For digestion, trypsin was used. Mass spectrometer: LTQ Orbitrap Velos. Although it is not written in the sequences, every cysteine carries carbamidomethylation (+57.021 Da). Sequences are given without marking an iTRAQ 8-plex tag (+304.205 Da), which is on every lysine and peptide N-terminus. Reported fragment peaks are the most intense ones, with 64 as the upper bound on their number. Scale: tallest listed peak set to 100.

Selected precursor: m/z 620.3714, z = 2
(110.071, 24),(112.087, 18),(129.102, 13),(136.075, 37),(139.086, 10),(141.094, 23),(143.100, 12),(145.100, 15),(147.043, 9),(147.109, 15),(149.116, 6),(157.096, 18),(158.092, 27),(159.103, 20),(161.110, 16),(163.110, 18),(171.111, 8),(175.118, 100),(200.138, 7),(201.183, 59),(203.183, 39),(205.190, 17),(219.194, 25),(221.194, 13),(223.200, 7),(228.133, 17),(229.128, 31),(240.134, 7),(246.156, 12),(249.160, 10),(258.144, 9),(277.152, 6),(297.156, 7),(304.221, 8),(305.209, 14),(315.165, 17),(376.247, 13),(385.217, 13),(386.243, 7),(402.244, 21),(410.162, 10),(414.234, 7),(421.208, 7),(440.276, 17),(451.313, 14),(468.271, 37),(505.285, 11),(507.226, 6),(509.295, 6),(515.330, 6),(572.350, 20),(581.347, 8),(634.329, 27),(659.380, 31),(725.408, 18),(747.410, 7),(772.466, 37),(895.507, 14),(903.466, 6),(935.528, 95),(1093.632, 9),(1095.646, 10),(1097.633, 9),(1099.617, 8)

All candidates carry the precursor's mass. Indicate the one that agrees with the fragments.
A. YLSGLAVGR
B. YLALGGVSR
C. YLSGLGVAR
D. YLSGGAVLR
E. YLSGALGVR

Choice C (YLSGLGVAR). Looking at matched b and y ions, we get 8 for A, 4 for B, 10 for C, 7 for D and 7 for E.

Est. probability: 99%
Fragment ions:
m/z 175.118: y1 +R
m/z 246.156: y2 +A
m/z 402.244: y4 +GV
m/z 515.330: y5 +L
m/z 572.350: y6 +G
m/z 659.380: y7 +S
m/z 772.466: y8 +L
m/z 468.271: b1 +Y
m/z 581.347: b2 +L
m/z 725.408: b4 +SG
m/z 895.507: b6 +LG
m/z 158.092: y1-NH3
m/z 229.128: y2-NH3
m/z 385.217: y4-NH3
m/z 440.276: a1
m/z 228.133: GLG internal
m/z 240.134: LSG-H2O internal
m/z 258.144: LSG internal
m/z 315.165: SGLG internal
m/z 112.087: imm R-NH3
m/z 136.075: imm Y
m/z 305.209: intact tag